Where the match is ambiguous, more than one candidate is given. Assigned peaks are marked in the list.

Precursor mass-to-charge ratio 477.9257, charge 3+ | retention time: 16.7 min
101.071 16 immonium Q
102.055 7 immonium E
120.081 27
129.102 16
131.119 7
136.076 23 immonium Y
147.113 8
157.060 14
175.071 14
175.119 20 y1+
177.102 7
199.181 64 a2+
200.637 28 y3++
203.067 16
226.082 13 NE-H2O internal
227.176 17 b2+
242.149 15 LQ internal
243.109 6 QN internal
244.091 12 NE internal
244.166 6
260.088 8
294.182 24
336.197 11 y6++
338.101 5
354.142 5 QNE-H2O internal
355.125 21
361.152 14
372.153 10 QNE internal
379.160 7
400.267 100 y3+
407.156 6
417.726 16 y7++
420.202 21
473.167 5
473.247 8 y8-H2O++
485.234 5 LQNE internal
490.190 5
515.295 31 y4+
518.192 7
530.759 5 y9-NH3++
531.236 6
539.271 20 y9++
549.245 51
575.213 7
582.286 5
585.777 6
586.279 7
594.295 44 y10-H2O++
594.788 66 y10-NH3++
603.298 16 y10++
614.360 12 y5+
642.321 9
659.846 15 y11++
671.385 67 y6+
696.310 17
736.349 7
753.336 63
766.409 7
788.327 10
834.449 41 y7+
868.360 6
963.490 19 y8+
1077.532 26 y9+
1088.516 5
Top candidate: ILQNEYGVDPKR - 0.99
Modified residues: none
Formula: C63H102N18O20
Precursor error: +2.4 ppm
Intensity explained: 63%
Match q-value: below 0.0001
From protein: OmpA/MotB domain protein (Celly_2774, F0RB14)
Protein positions: 225-236
Taxon: Cellulophaga lytica
Stretches of unproven order: P10-K11
Probable co-eluting peptide: SDGFEMNR [z=2] - b2+ 203.07, b3+ 260.09, b4+ 407.16, y3+ 420.20, y4+ 549.25, y5+ 696.31, y6+ 753.34, y7+ 868.36

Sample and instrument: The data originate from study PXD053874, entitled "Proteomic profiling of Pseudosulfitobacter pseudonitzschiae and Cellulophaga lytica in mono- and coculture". Species in the dataset: Cellulophaga lytica and Pseudosulfitobacter pseudonitzschiae. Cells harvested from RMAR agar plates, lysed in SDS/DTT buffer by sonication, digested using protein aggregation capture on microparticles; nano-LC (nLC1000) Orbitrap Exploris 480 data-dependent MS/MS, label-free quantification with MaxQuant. Conditions of this sample: material: cells from agar colonies; medium: RMAR agar (1.2% agar). Proteins were proteolysed with trypsin. The instrument in this experiment was Orbitrap Exploris 480; ions were fragmented by HCD.